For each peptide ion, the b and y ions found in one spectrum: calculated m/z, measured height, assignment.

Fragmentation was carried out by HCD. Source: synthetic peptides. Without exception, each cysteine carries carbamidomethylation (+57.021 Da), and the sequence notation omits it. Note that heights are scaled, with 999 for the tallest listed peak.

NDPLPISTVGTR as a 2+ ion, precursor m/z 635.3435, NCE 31
175.119[93] = y1
230.077[139] = b2
276.167[46] = y2
327.130[324] = b3
333.188[30] = y3
415.740[288] = y8++
440.214[68] = b4
472.282[48] = y9++
520.809[18] = y10++
533.304[29] = y5
537.267[6] = b5
620.336[116] = y6
650.351[6] = b6
733.420[41] = y7
830.473[999] = y8
943.557[61] = y9
1040.610[142] = y10
1155.637[1] = y11

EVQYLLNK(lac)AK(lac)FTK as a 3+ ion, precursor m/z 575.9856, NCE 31
147.113[489] = y1
229.118[365] = b2
248.160[450] = y2
333.695[29] = y5++
357.177[489] = b3
395.229[587] = y3
433.753[74] = y6++
490.774[53] = y7++
520.240[464] = b4
547.316[164] = y8++
566.306[111] = b9++
595.345[972] = y4
633.324[275] = b5
666.382[999] = y5
685.390[18] = y10++
746.408[113] = b6
860.451[49] = b7
866.498[481] = y6
980.541[714] = y7
1060.567[18] = b8
1093.625[232] = y8
1131.604[10] = b9
1206.709[43] = y9

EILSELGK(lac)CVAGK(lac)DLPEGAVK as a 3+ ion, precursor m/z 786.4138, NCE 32
147.113[849] = y1
159.113[6] = y3++
243.134[676] = b2
246.181[235] = y2
300.671[25] = y6++
317.218[18] = y3
356.218[133] = b3
374.240[290] = y4
471.761[33] = b8++
503.282[75] = y5
514.785[146] = y9++
551.776[102] = b9++
572.293[232] = b5
600.335[999] = y6
685.377[112] = b6
713.419[401] = y7
742.398[91] = b7
822.911[21] = b14++
828.446[619] = y8
927.979[8] = b16++
942.514[114] = b8
957.996[119] = y17++
992.501[39] = b17++
1021.012[85] = b18++
1028.562[143] = y9
1058.054[81] = y19++
1085.584[485] = y10
1156.621[405] = y11
1255.689[73] = y12
1272.650[210] = b11

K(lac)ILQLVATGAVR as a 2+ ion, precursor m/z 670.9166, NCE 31
175.119[440] = y1
274.187[6] = y2
314.207[942] = b2
345.224[26] = y3
402.246[64] = y4
427.292[236] = b3
503.294[237] = y5
555.350[133] = b4
574.331[542] = y6
668.434[218] = b5
673.399[665] = y7
786.483[554] = y8
914.542[455] = y9
996.609[15] = b9
1027.626[999] = y10
1140.710[104] = y11

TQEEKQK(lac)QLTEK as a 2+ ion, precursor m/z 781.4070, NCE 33
147.113[763] = y1
276.155[414] = y2
377.203[999] = y3
490.287[87] = y4
593.309[96] = b9++
616.294[60] = b5
618.346[157] = y5
730.883[373] = y11++
818.462[220] = y6
1460.759[299] = y11

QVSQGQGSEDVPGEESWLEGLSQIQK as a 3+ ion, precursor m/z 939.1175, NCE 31
147.113[618] = y1
228.134[260] = b2
275.171[129] = y2
315.166[369] = b3
388.255[529] = y3
500.246[246] = b5
516.314[128] = y4
603.346[659] = y5
716.430[169] = y6
773.452[999] = y7
802.402[302] = y14++
901.401[438] = b9
902.494[907] = y8
1015.578[179] = y9
1016.428[559] = b10
1115.496[560] = b11
1288.690[310] = y11
1417.732[427] = y12

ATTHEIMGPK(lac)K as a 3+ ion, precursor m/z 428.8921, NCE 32
147.113[250] = y1
173.092[195] = b2
222.644[170] = y3++
251.155[266] = y4++
316.675[47] = y5++
347.229[125] = y2
373.217[76] = y6++
392.687[45] = b7++
444.282[342] = y3
501.303[999] = y4
506.268[98] = y8++
540.241[257] = b5
556.792[110] = y9++
632.344[262] = y5
653.325[336] = b6
841.387[69] = b8
874.470[126] = y7

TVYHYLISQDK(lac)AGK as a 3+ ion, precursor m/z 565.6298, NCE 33
147.113[282] = y1
201.123[262] = b2
204.134[244] = y2
275.171[323] = y3
332.658[61] = b5++
389.200[36] = b6++
403.206[31] = y7++
475.287[399] = y4
501.246[298] = b4
590.314[622] = y5
664.309[577] = b5
718.373[121] = y6
747.883[39] = y12++
777.393[679] = b6
805.405[999] = y7
918.489[223] = y8
1031.573[112] = y9
1194.636[193] = y10

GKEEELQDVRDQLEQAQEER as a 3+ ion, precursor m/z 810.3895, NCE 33
175.119[180] = y1
186.124[333] = b2
304.162[154] = y2
315.166[197] = b3
433.204[29] = y3
444.209[71] = b4
573.251[41] = b5
632.300[38] = y5
701.339[68] = y11++
714.342[31] = b12++
750.874[999] = y12++
760.358[80] = y6
770.884[33] = b13++
808.387[149] = y13++
872.416[221] = y14++
889.401[66] = y7
928.958[368] = y15++
993.480[397] = y16++
1002.485[56] = y8
1058.001[467] = y17++
1122.522[798] = y18++
1130.544[73] = y9
1245.571[67] = y10

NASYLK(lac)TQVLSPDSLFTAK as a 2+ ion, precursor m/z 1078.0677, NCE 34
147.113[202] = y1
186.087[388] = b2
218.150[150] = y2
273.119[200] = b3
319.198[231] = y3
436.183[180] = b4
466.266[445] = y4
549.267[187] = b5
579.350[112] = y5
666.382[318] = y6
749.383[197] = b6
850.430[60] = b7
878.462[937] = y8
965.494[999] = y9
1078.578[799] = y10
1177.646[350] = y11
1305.705[289] = y12
1406.753[590] = y13
1606.869[273] = y14
1719.953[96] = y15